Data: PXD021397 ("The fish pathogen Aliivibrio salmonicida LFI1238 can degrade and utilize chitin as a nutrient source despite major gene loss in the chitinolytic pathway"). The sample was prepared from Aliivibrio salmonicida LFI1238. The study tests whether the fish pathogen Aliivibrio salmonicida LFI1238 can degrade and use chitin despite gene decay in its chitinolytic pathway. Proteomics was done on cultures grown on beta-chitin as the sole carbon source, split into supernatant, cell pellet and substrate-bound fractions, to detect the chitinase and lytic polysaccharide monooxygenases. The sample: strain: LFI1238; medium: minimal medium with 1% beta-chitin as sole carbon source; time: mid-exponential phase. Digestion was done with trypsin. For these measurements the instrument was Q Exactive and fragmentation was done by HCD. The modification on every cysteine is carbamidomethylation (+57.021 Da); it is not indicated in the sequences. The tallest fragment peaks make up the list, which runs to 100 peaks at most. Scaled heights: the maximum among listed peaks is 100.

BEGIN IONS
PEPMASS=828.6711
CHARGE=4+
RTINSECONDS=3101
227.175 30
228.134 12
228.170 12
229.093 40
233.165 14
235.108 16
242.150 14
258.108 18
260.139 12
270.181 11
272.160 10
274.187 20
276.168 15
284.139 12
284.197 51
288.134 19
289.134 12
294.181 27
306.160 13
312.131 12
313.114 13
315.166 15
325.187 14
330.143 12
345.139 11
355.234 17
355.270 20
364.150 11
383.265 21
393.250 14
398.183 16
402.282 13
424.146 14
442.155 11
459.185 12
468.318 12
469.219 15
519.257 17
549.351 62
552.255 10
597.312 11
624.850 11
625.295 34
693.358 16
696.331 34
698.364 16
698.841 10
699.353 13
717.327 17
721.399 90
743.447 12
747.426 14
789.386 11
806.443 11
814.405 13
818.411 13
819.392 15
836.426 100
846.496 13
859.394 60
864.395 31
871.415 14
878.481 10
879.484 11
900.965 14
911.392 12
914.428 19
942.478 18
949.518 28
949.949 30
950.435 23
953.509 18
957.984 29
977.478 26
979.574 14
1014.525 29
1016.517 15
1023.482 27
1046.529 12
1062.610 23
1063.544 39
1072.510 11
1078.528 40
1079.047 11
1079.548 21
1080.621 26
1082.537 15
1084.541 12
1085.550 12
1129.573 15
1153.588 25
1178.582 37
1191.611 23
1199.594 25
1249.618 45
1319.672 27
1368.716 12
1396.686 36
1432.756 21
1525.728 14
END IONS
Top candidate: LGIVKPWNATWFASSQEFADNLDGDFKVR (prob. 99%)
Modified residues: none
Elemental formula: C153H223N39O44
Calculated mass: 3310.6411 Da
Mass error: +4.3 ppm
Cleavages seen: 18 of 28
Order not shown by the fragments: L1-I3, K5-A9, S14-Q16, G24-D25, V28-R29
Interpreted peaks: 274.187 is y2 | 402.282 is y3 | 549.351 is y4 | 721.399 is y6 | 836.426 is y7 | 949.518 is y8 | 1063.544 is y9 | 1178.582 is y10 | 1249.618 is y11 | 1396.686 is y12 | 698.841 is y12++ | 1525.728 is y13 | 914.428 is y16++ | 949.949 is y17++ | 1023.482 is y18++ | 284.197 is b3 | 383.265 is b4 | 979.574 is b9 | 1080.621 is b10 | 818.411 is y7-H2O | 819.392 is y7-NH3 | 1062.610 is b10-H2O | 624.850 is b11-H2O++ | 355.270 is a4 | 270.181 is int(GIV) | 345.139 is int(SQE) | 398.183 is int(PWN) | 469.219 is int(PWNA)